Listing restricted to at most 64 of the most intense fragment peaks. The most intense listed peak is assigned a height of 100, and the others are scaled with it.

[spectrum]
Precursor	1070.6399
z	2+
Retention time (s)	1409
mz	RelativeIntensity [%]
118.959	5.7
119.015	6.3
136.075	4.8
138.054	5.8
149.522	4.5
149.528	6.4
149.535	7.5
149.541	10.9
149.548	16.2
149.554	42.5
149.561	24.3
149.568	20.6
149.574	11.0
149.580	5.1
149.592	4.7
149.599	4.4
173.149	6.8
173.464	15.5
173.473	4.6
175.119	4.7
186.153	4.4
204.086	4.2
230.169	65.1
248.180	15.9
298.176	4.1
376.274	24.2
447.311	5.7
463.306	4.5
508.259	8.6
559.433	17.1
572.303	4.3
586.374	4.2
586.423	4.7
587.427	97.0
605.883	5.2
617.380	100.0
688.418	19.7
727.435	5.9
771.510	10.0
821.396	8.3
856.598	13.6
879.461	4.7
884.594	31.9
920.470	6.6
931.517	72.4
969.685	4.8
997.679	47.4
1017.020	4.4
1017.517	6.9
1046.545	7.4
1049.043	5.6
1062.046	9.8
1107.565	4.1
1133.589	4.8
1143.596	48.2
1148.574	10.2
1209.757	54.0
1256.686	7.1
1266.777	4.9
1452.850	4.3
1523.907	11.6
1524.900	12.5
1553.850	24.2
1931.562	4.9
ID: [TMT6plex]-K[TMT6plex]PSILPN[Deamidated]GWAPGSK[TMT6plex] (prob. 0.99)
Modifications: a TMT 6/10/11-plex tag on the N-terminus, a TMT 6/10/11-plex tag on K1, deamidation on N7 and a TMT 6/10/11-plex tag on K14
Calculated monoisotopic mass: 2139.2661 Da
Error: -0.4 ppm
Residues the ladder does not order: P2-S3, P11-G12
Matched peaks: 230.169 -> intact tag, 298.176 -> int PSI, 376.274 -> y1, 463.306 -> y2, 559.433 -> a1, 572.303 -> y9++, 587.427 -> b1, 617.380 -> y4, 688.418 -> y5, 771.510 -> b3, 856.598 -> a4, 884.594 -> b4, 931.517 -> y7, 969.685 -> a5, 997.679 -> b5, 1046.545 -> y8, 1143.596 -> y9, 1209.757 -> b7, 1256.686 -> y10, 1266.777 -> b8, 1452.850 -> b9, 1523.907 -> b10, 1524.900 -> b10 iso1, 1553.850 -> y13

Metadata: The material is from Thermochaetoides thermophila. Recorded for this sample: strain: CGMCC 3.17990; material: mycelium; medium: CCM medium; time: 3 days growth; temperature: 30, 50 and 55 °C mixed in one TMT set; fraction: 5. Proteins were proteolysed with trypsin. Setup: Q Exactive Plus, HCD.